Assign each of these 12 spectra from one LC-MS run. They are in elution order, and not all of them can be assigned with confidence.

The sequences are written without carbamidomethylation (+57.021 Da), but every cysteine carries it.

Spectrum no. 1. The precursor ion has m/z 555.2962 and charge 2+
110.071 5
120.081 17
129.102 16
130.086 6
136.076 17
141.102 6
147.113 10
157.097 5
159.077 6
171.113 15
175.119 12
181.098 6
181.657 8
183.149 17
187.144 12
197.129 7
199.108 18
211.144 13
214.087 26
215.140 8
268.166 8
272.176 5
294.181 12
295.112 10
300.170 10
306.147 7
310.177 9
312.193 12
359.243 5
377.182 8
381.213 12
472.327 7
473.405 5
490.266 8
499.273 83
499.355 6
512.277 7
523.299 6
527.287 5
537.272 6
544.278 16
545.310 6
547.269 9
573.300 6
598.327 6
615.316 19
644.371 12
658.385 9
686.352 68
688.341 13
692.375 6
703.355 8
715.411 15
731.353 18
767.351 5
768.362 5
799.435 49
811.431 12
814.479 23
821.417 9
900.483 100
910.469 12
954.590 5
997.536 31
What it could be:
- FM[Oxidation]VAGDIALR with an M+1 precursor (confidence 0.90)
Interpreted peaks: 120.081 (imm(F)), 175.119 (y1), 294.181 (y5++), 295.112 (b2), 359.243 (y3), 472.327 (y4), 644.371 (y6), 686.352 (b7-CH4SO), 715.411 (y7), 814.479 (y8)

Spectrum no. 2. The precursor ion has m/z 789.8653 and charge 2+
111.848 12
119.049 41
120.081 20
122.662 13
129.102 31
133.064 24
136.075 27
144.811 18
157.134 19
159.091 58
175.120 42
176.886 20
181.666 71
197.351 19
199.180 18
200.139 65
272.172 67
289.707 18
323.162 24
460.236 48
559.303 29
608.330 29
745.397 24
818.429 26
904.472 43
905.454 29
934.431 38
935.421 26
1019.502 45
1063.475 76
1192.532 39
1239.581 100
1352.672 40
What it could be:
- SLWQECSQVGMPR with an M+1 precursor (confidence 0.99)
Interpreted peaks: 159.091 (imm(W)), 175.120 (y1), 272.172 (y2), 460.236 (y4), 559.303 (y5), 934.431 (y8), 1063.475 (y9)

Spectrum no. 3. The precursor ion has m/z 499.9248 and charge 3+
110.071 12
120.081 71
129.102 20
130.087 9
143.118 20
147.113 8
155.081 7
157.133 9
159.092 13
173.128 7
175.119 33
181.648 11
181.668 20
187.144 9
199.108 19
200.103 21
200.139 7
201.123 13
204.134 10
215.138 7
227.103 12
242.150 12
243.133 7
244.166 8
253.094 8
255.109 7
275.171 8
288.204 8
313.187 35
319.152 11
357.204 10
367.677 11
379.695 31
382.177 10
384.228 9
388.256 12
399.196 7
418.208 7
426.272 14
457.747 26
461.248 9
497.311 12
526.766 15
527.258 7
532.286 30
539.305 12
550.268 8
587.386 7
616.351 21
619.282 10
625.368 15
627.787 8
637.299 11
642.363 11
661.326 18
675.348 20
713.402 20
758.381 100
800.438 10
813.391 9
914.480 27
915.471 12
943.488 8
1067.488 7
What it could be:
- FPSLHDSPPMLAGK with an M+1 precursor (confidence 0.99)
Interpreted peaks: 110.071 (imm(H)), 120.081 (imm(F)), 129.102 (y1-H2O), 130.087 (y1-NH3), 147.113 (y1), 204.134 (y2), 242.150 (internal-LAG), 275.171 (y3), 357.204 (y7++), 388.256 (y4), 526.766 (y10++), 616.351 (y6), 637.299 (internal-PSLHDS), 675.348 (y13++), 713.402 (y7), 800.438 (y8), 915.471 (y9)

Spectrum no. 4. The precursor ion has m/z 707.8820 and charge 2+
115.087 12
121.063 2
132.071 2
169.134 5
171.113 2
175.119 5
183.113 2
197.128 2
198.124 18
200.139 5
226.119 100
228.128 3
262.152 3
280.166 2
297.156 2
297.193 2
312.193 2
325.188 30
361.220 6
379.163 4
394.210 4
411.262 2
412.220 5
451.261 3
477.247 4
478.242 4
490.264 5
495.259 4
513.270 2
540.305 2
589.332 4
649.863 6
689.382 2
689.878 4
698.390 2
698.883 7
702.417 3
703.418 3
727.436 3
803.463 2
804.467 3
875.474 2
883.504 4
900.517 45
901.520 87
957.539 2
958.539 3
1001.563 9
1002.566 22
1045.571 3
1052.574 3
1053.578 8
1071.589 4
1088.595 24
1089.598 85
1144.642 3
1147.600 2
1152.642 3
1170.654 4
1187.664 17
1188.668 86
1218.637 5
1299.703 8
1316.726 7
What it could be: none found

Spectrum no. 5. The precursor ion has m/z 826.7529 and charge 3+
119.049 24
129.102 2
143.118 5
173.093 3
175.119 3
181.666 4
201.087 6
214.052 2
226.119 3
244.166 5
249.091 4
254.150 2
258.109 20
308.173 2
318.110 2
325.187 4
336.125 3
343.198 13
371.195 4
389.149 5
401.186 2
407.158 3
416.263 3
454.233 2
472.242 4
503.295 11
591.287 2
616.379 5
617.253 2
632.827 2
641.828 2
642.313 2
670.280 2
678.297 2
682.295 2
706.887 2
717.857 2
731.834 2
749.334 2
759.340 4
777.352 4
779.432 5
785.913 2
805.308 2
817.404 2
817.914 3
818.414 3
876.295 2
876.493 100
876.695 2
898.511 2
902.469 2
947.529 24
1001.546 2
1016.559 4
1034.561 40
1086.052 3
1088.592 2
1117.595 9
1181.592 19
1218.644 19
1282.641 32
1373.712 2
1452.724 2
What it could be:
- AVHLKDDGMHGSDVIQTGWALAR with an M+1 precursor (confidence 0.55)
Interpreted peaks: 143.118 (a2), 175.119 (y1), 308.173 (b3), 682.295 (b13++), 731.834 (b14++), 818.414 (b8-H2O), 902.469 (y8), 1373.712 (y13)

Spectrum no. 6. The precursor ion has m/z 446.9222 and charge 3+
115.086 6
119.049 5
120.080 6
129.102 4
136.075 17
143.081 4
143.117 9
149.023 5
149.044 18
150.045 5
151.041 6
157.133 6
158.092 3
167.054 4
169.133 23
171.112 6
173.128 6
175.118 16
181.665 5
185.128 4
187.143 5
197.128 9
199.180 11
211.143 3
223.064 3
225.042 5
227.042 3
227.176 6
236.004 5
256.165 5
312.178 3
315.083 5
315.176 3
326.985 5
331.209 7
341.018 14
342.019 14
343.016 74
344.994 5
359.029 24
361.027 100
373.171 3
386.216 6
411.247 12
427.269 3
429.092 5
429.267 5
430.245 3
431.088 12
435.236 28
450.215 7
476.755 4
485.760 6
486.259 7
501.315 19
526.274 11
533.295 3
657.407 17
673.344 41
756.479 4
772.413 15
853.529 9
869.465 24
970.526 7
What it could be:
- AAILTPVFDVHR (confidence 0.99)
Interpreted peaks: 115.086 (a2), 120.080 (imm(F)), 143.081 (b2), 158.092 (y1-NH3), 175.118 (y1), 256.165 (b3), 312.178 (y2), 411.247 (y3), 435.236 (y7++), 476.755 (y8-H2O++), 485.760 (y8++), 486.259 (y8++ iso1), 526.274 (y4), 533.295 (y9-H2O++), 673.344 (y5), 772.413 (y6), 869.465 (y7)

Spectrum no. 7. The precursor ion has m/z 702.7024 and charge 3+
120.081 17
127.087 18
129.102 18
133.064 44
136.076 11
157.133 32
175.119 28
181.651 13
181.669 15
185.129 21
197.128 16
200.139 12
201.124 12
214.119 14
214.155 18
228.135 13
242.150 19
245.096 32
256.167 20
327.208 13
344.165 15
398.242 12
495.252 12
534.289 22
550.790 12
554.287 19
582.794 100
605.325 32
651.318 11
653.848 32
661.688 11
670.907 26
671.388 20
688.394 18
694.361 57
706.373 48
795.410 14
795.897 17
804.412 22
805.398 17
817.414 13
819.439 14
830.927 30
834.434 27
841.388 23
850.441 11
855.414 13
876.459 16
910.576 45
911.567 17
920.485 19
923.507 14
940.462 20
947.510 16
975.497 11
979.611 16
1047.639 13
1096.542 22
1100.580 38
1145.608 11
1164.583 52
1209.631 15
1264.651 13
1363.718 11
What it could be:
- ALAAATPM[Oxidation]VVW[Dioxidation]LQTASTQAK (confidence 0.90)
Interpreted peaks: 129.102 (y1-H2O), 157.133 (a2), 185.129 (b2), 200.139 (y2-H2O), 201.124 (y2-NH3), 214.119 (internal-AAA), 256.167 (b3), 327.208 (b4), 344.165 (internal-PM[Oxidation]V), 398.242 (b5), 534.289 (y5), 605.325 (y6), 706.373 (y7), 795.410 (y14-H2O++), 795.897 (y14-NH3++), 804.412 (y14++), 817.414 (y8-NH3), 834.434 (y8), 923.507 (b10-H2O), 947.510 (y9), 1264.651 (y11), 1363.718 (y12)

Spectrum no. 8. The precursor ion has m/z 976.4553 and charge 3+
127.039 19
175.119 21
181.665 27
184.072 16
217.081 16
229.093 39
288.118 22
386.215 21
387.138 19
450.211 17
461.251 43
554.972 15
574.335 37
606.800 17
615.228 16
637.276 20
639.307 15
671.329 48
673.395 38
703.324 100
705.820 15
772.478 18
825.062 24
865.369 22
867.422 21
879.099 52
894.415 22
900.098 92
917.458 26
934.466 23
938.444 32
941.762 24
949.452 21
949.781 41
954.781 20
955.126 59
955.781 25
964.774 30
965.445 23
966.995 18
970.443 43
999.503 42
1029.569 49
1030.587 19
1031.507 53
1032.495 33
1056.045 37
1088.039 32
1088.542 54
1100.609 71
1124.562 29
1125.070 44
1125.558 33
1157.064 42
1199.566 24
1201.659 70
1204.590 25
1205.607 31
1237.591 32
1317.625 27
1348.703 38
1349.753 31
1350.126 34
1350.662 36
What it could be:
- NNPECHLMVVLVDERPEEVTDM[Oxidation]QR with an M+1 precursor (confidence 0.90)
Interpreted peaks: 175.119 (y1), 229.093 (b2), 386.215 (y3-CH4SO), 450.211 (y3), 615.228 (b5), 671.329 (y11-CH4SO++), 703.324 (y11++), 865.369 (b7), 894.415 (y7), 900.098 (y22+++), 970.443 (parent-NH3+++), 999.503 (y17-CH4SO++), 1031.507 (y17++), 1056.045 (y18-CH4SO++), 1088.039 (y18++), 1088.542 (y18++ iso1)

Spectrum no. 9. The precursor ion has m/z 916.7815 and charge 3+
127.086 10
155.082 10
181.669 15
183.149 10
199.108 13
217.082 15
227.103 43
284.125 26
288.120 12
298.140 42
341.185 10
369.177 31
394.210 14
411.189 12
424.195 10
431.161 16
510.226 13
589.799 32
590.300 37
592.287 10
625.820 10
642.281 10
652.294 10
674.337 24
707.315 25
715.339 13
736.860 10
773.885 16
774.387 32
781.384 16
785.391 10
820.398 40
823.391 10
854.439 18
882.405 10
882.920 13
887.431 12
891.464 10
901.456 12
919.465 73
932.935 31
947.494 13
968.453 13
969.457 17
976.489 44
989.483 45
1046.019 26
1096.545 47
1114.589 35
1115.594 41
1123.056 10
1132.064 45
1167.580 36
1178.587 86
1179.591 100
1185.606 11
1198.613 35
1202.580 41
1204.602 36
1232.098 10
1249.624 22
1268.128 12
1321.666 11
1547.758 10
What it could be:
- THGAGPADLVGPEPEAAPLEQM[Oxidation]GLGW[Trp->Kynurenin]K (confidence 0.40)
Interpreted peaks: 284.125 (internal-PAD), 298.140 (internal-PEA), 369.177 (internal-PEAA), 394.210 (y3), 424.195 (b5), 589.799 (y10++), 590.300 (y10++ iso1), 592.287 (b7), 707.315 (b8), 773.885 (y14++), 820.398 (b9), 901.456 (b10-H2O), 919.465 (b10), 968.453 (y8), 976.489 (b11), 1114.589 (y10-CH4SO), 1115.594 (y10-CH4SO iso1), 1178.587 (y10), 1179.591 (y10 iso1), 1202.580 (b13), 1249.624 (y11)

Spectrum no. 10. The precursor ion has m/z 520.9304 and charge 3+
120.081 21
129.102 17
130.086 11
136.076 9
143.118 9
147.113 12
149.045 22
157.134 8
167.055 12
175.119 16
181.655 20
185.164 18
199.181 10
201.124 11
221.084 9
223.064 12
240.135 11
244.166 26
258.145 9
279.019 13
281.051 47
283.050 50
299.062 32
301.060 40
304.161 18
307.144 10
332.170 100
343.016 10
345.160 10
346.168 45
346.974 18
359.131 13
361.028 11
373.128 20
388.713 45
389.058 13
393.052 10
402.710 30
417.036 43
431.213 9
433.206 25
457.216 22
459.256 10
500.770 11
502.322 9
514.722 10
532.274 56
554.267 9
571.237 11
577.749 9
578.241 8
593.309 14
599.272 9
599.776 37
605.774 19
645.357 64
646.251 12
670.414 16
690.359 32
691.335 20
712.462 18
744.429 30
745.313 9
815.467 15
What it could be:
- ECLADGVAVLVEER with an M+1 precursor (confidence 0.99)
Interpreted peaks: 175.119 (y1), 304.161 (y2), 433.206 (y3), 532.274 (y4), 645.357 (y5), 646.251 (b6), 744.429 (y6), 745.313 (b7), 815.467 (y7)

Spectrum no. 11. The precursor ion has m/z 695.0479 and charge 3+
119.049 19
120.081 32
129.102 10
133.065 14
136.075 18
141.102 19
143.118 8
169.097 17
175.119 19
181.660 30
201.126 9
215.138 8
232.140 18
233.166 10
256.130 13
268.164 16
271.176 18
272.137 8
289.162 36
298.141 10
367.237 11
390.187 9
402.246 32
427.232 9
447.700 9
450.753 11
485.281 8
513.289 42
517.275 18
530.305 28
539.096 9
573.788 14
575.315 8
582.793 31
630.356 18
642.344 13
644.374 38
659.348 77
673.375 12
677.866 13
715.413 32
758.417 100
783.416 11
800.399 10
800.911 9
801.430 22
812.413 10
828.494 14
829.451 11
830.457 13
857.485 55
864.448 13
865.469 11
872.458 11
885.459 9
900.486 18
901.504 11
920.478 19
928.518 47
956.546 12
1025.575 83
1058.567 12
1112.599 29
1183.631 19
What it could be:
- AAGVQW[Trp->Kynurenin]ALVASPAVVEQLGGR (confidence 0.85)
Interpreted peaks: 141.102 (internal-PA-CO), 169.097 (internal-PA), 175.119 (y1), 232.140 (y2), 256.130 (internal-ASP), 268.164 (internal-PAV), 272.137 (y3-NH3), 289.162 (y3), 367.237 (internal-PAVV), 402.246 (y4), 427.232 (b5), 513.289 (y10++), 530.305 (y5), 659.348 (y6), 758.417 (y7), 783.416 (b8-H2O), 801.430 (b8), 857.485 (y8), 900.486 (b9), 928.518 (y9), 1025.575 (y10), 1058.567 (b11), 1112.599 (y11), 1183.631 (y12)

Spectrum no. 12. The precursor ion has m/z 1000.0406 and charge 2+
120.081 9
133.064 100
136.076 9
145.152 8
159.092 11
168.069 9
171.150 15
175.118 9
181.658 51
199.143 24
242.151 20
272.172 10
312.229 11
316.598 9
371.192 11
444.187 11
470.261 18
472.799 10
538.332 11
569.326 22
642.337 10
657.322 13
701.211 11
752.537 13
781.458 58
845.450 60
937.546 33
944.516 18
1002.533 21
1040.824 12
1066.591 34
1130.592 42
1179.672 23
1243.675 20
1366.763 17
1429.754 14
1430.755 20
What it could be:
- VVIQEWIEGVPM[Oxidation]AEIIR with an M+1 precursor (confidence 0.99)
Interpreted peaks: 159.092 (imm(W)), 171.150 (a2), 175.118 (y1), 199.143 (b2), 312.229 (b3), 371.192 (internal-IQE), 444.187 (internal-QEW), 470.261 (internal-VIQE), 569.326 (b5), 781.458 (y7-CH4SO), 845.450 (y7), 937.546 (y9-CH4SO), 944.516 (y8), 1066.591 (y10-CH4SO), 1130.592 (y10), 1179.672 (y11-CH4SO), 1243.675 (y11), 1429.754 (y12), 1430.755 (y12 iso1)

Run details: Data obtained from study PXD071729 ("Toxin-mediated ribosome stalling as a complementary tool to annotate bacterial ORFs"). The material is from Mycobacterium tuberculosis H37Rv. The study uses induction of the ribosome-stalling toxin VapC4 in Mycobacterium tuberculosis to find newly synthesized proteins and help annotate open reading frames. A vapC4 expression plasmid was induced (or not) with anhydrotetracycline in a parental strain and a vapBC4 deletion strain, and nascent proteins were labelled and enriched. Proteins were proteolysed with trypsin. Instrument for these spectra: Orbitrap Eclipse.